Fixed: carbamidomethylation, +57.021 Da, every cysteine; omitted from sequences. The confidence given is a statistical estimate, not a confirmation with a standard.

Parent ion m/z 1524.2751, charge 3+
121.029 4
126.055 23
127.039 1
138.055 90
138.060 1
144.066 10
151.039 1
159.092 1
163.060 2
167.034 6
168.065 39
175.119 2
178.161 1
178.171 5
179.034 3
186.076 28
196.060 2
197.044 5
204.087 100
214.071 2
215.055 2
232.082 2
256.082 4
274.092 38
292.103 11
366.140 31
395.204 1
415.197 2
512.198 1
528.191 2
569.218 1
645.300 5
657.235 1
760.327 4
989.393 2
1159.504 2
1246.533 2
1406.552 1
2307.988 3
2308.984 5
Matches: no reliable match
Neutral mass: 4569.803 Da

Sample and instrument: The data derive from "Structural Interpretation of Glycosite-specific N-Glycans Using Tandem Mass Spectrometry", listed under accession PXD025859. Conditions of this sample: organism: Mus musculus; material: brain; treatment: untreated; extract: C18 desalting, MAX then HILIC glycopeptide enrichment. Digestion protease: trypsin. Mass spectrometer: Orbitrap Fusion Lumos. Fragmentation method: HCD.